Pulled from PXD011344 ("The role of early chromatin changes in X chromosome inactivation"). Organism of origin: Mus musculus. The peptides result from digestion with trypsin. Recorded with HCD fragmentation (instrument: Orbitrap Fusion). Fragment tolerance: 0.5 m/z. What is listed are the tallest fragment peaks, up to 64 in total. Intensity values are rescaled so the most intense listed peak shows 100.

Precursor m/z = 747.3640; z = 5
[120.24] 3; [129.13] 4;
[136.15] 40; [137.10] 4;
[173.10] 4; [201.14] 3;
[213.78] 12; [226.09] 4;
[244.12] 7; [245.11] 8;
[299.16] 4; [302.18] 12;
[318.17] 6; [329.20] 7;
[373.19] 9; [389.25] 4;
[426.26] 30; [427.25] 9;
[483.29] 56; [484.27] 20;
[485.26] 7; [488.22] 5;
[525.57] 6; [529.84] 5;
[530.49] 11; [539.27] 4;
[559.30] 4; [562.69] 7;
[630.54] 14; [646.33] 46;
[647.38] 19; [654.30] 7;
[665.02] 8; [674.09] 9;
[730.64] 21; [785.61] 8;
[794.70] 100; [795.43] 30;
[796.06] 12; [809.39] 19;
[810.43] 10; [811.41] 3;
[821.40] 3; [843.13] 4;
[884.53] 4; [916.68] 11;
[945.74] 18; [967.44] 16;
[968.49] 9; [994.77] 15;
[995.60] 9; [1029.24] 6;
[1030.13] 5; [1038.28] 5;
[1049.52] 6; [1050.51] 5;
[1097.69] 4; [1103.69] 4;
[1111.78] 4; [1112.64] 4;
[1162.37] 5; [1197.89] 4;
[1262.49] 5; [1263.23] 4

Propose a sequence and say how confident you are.
VTFHNKGQHPLSIQPM(ox)GVSFTAENEGTYYGPPGR, 0.99

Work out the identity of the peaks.
329.20 y3, 426.26 y4, 213.78 y4²⁺, 483.29 y5, 646.33 y6, 809.39 y7, 967.44 y9, 201.14 b2, 485.26 b4, 1049.52 b9, 674.09 b12²⁺, 730.64 b13²⁺, 794.70 b14²⁺, 843.13 b15²⁺, 916.68 b16²⁺, 994.77 b18²⁺, 1038.28 b19²⁺, 1111.78 b20²⁺, 173.10 a2, 630.54 b11²⁺ or b17³⁺, 136.15 immonium Y, 427.25 y4 M+1, 484.27 y5 M+1, 647.38 y6 M+1, 810.43 y7 M+1, 968.49 y9 M+1

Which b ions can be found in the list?
b2, b4, b9, b12, b13, b14, b15, b16, b18, b19 and b20.

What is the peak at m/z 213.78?
The peak at m/z 213.78 comes from y4²⁺, that is, the last 4 residues (PPGR), charge 2+.

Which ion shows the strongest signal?
The ion at m/z 794.70 is b14²⁺, corresponding to the first 14 residues (VTFHNKGQHPLSIQ), charge 2+.

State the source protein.
Ceruloplasmin (Cp, Q61147), residues 462 to 495.